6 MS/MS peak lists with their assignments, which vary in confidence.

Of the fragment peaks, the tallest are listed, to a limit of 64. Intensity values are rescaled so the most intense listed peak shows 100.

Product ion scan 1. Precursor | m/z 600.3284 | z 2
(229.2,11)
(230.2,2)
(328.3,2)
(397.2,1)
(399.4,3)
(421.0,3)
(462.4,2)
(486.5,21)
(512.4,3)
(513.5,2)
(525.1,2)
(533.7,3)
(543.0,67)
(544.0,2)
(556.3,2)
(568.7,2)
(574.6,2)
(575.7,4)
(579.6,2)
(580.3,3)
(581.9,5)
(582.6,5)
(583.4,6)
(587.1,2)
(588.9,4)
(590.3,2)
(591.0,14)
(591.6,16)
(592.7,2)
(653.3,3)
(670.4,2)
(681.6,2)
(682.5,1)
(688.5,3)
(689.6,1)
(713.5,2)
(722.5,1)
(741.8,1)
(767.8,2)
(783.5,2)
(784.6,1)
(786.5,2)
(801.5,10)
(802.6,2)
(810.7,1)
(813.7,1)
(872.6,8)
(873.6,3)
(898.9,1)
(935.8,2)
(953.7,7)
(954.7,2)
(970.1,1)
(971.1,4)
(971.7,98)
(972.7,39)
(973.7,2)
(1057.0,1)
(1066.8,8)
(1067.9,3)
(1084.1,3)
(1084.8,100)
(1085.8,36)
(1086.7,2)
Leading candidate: VSSADDILAVLP (95%)
Monoisotopic mass: 1198.6445 Da
Measured neutral mass: 1198.642 Da
Explained peaks:
- 229.2: y2+
- 399.4: y4+
- 512.4: y5+
- 591.6: precursor-H2O++
- 670.4: b7-H2O+
- 688.5: b7+
- 689.6: b7+ iso1
- 801.5: b8+
- 802.6: b8+ iso1
- 872.6: b9+
- 873.6: b9+ iso1
- 953.7: b10-H2O+
- 954.7: b10-H2O+ iso1
- 971.7: b10+
- 972.7: b10+ iso1
- 1066.8: b11-H2O+
- 1067.9: b11-H2O+ iso1
- 1084.8: b11+
- 1085.8: b11+ iso1

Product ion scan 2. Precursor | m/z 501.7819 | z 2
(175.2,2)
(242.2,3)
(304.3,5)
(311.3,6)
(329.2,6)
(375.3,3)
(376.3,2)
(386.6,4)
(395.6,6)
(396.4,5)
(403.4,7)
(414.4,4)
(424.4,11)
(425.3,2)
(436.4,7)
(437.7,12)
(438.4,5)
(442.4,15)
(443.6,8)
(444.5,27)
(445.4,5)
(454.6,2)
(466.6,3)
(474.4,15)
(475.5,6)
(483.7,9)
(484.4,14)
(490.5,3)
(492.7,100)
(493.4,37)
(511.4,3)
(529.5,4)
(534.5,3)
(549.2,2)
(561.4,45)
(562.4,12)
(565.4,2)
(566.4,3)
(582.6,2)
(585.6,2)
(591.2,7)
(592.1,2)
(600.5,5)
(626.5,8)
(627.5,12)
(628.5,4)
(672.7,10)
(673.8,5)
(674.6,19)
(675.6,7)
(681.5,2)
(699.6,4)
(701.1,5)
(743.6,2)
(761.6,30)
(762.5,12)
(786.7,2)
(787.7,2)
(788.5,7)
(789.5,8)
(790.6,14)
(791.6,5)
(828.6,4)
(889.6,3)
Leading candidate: not identified
Measured neutral mass: 1001.549 Da

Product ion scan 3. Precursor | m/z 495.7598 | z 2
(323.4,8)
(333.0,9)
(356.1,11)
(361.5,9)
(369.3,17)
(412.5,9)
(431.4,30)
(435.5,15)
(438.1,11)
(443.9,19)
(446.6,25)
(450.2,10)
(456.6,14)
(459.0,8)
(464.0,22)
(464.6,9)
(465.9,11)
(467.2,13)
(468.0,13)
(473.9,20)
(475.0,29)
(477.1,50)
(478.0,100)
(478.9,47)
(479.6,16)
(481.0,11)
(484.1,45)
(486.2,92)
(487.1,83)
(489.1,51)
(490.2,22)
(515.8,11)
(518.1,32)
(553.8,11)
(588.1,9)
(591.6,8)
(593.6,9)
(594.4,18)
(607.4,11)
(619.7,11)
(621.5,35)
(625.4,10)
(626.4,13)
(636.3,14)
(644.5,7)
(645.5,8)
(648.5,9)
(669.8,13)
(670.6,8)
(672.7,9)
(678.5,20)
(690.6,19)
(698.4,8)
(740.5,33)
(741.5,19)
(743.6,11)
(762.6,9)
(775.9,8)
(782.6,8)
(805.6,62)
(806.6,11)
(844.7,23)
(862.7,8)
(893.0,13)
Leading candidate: unassigned
Measured neutral mass: 989.505 Da

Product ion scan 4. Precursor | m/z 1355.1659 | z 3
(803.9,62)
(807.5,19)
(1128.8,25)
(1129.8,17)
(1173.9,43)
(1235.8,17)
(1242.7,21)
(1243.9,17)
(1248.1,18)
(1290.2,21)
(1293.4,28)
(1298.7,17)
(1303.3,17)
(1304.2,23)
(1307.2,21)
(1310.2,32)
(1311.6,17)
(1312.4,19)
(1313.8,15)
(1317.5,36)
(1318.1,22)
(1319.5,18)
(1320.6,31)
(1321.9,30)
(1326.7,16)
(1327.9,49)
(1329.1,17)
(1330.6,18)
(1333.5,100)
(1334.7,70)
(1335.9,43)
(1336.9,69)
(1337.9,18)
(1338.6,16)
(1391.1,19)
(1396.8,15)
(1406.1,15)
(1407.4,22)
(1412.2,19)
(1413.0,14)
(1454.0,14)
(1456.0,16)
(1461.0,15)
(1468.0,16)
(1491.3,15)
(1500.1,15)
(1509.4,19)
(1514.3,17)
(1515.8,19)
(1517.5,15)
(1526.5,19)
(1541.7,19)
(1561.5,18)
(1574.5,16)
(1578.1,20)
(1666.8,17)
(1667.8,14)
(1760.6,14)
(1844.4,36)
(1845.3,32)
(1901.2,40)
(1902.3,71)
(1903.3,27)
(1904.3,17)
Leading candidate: none found
Measured neutral mass: 4062.476 Da

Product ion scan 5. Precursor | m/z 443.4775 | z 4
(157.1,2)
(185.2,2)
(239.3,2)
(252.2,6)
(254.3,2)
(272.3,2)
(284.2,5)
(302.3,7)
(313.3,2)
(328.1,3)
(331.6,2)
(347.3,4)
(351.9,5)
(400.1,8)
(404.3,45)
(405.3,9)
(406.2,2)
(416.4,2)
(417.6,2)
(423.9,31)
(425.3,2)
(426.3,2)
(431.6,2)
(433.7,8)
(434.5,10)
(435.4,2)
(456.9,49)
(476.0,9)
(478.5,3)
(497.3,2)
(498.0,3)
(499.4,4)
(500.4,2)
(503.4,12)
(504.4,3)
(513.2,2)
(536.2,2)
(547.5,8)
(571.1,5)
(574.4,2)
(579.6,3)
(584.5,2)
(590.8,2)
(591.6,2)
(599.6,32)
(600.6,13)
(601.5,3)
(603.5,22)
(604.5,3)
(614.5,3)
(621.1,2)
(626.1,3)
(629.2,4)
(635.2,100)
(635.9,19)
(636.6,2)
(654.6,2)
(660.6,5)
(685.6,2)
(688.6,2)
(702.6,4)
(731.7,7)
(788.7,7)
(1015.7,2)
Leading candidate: RPHSVSITDFGAVGDGR (90%)
Monoisotopic mass: 1769.8809 Da
Measured neutral mass: 1769.881 Da
Explained peaks:
- 252.2: y5++
- 347.3: y3+
- 400.1: b11+++
- 404.3: y4+
- 405.3: y4+ iso1
- 423.9: b12+++
- 456.9: b13+++
- 476.0: b14+++
- 497.3: b9++
- 503.4: y5+
- 504.4: y5+ iso1
- 571.1: b10++
- 599.6: b11++
- 635.2: b12++

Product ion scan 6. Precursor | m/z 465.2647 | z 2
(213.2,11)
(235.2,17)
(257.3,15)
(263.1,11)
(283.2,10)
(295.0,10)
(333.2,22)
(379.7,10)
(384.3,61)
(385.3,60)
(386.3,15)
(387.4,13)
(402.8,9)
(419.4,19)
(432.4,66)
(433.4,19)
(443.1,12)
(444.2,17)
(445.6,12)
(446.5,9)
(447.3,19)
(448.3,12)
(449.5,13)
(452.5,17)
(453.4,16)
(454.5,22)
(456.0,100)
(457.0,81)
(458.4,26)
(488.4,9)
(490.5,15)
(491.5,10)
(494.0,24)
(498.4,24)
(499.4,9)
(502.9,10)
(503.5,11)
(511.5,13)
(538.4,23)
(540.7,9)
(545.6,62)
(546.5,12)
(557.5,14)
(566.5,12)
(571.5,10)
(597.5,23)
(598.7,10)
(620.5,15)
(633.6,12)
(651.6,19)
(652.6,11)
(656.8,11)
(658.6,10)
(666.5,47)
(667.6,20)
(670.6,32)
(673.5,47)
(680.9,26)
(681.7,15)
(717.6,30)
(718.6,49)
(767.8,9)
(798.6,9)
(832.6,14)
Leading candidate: unknown
Measured neutral mass: 928.515 Da

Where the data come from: Origin (species): Selaginella moellendorffii. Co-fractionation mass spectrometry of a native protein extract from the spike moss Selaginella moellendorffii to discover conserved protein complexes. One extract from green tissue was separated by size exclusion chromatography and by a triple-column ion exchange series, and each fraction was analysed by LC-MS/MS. Digested with trypsin. Tandem mass spectra were obtained on Orbitrap Fusion Lumos. Fragment m/z values are accurate only to about 0.5.